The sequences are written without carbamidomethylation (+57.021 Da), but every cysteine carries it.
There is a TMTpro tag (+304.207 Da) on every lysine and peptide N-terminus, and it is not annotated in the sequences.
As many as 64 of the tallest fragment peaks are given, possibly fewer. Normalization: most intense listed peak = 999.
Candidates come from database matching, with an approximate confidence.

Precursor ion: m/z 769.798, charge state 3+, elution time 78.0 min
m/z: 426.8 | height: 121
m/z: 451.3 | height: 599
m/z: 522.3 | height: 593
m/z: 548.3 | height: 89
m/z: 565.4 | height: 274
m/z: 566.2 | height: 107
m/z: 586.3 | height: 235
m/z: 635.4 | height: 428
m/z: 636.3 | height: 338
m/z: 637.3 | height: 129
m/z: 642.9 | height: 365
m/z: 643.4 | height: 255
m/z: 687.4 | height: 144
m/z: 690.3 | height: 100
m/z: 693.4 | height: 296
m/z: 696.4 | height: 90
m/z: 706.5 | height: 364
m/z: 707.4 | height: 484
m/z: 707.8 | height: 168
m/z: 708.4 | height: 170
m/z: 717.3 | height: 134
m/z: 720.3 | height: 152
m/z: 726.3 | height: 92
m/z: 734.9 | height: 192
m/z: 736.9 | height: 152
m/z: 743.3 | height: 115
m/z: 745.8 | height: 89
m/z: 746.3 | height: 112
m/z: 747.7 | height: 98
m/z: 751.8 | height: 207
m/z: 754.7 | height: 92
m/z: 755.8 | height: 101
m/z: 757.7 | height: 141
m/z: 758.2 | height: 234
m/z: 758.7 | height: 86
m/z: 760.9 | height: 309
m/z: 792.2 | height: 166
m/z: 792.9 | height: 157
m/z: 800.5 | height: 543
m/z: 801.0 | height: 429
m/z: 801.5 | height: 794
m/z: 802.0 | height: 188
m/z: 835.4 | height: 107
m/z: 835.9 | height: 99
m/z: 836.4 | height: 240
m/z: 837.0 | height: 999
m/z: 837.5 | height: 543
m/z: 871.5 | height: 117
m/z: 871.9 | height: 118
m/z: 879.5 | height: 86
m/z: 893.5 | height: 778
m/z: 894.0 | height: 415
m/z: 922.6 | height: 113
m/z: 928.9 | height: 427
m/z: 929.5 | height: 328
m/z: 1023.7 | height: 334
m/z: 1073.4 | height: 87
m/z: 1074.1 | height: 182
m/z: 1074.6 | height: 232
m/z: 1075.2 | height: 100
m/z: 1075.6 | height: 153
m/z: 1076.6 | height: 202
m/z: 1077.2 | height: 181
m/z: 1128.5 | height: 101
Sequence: KDFTAITSEALAK
Reliability: 99%
Mods: only the fixed ones | Chemical formula: C86[13C]21H178N18[15N]6O30 | Neutral mass: 2306.372 Da | Order not shown by the fragments: K1-D2, F3-A5
Peaks accounted for:
- 426.8: b2++
- 451.3: y1+
- 522.3: y2+
- 586.3: b5++
- 635.4: y3+
- 642.9: b6++
- 693.4: b7++
- 706.5: y4+
- 736.9: b8++
- 801.5: b9++
- 835.4: y5+
- 837.0: b10++
- 893.5: b11++
- 922.6: y6+
- 928.9: b12++
- 1023.7: y7+

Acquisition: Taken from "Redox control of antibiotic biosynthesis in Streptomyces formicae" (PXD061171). The sample material stems from Streptomyces formicae. The sample: material: whole-cell biomass; medium: SFM agar; time: 5 days growth. The proteins were cleaved with trypsin. Mass spectrometer: Orbitrap Eclipse. Fragmentation method: CID. Low-resolution MS/MS; allow 0.5 m/z on fragment masses.